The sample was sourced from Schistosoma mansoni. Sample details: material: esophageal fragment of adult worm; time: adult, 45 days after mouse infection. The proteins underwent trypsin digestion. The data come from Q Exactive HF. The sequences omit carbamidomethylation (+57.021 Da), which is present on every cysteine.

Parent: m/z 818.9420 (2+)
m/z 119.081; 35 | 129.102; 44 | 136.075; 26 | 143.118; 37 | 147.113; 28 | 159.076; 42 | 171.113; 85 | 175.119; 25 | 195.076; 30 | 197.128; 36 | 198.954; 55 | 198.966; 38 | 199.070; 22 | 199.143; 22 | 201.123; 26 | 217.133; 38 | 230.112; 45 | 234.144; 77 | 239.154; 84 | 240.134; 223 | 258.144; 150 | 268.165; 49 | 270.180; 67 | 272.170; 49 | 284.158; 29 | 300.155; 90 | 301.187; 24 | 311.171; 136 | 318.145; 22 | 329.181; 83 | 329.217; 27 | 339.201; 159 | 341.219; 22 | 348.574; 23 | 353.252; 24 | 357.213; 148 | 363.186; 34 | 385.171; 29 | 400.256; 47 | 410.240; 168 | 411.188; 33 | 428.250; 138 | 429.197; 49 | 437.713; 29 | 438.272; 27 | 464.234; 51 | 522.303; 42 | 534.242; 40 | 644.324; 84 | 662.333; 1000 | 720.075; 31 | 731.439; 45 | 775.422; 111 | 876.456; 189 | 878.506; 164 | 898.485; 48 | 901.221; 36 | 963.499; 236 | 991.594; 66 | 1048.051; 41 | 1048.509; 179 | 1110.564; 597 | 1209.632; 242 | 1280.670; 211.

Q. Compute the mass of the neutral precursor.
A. 1635.869 Da [(m/z − 1.00728) × 2].

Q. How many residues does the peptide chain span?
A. Residues: 16.

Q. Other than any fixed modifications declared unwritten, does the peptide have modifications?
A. No.

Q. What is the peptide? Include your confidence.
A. {"ASVVAVFSTLPTTESK": "very strong"}

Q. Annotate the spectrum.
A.
662.333,y6
1110.564,y10
1209.632,y11
963.499,y9
240.134,b3-18
1280.670,y12
876.456,y8
410.240,b5-18
339.201,b4-18
258.144,b3
357.213,b4
428.250,b5
775.422,y7
300.155,int. PTT
171.113,int. VA
644.324,y6-18
234.144,y2
270.180,int. VVA
464.234,y4
429.197,int. PTTE
400.256,a5
129.102,y1-18
159.076,b2
143.118,int. VA-28
363.186,y3
147.113,y1
329.217,a4
199.143,int. VV